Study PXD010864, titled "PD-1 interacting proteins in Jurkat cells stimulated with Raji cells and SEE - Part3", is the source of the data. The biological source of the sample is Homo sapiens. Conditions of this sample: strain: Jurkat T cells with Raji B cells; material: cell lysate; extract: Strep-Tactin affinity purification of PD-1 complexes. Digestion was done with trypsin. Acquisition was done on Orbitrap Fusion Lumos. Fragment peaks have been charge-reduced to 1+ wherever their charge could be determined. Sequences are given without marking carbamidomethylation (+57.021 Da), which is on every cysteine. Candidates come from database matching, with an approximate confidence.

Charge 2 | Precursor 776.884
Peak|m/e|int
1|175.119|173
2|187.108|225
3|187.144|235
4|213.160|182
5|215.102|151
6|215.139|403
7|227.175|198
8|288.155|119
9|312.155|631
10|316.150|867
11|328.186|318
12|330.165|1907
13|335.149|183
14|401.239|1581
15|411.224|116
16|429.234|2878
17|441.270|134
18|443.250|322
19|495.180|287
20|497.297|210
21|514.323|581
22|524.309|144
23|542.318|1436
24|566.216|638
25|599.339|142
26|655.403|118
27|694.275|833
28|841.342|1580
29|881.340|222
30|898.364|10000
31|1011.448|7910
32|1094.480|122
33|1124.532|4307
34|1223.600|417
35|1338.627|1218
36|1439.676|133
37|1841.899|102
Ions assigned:
y1	175.119
y2	335.149
y3	495.180
y4	566.216
y5	694.275
y6	841.342
y7	898.364
y8	1011.448
y9	1124.532
y10	1223.600
y11	1338.627
y12	1439.676
b2	215.139
b3	330.165
b4	429.234
b5	542.318
b6	655.403
y7-17	881.340
b3-18	312.155
b4-18	411.224
b5-18	524.309
a2	187.144
a4	401.239
a5	514.323
internal DV-28	187.108
internal VI	213.160
internal DV	215.102
internal II	227.175
internal TDV	316.150
internal DVI	328.186
internal DVII	441.270
Ranking:
1. ITDVIIGFQACCR (0.99)
Modifications: only the fixed ones
Calculated monoisotopic mass: 1551.7538 Da
Matched intensity: 98%
Cleavages seen: 12 of 12
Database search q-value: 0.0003
Protein: Myosin-9 (MYH9, P35579)
Protein positions: 779-791
Observed mass: 1551.753 Da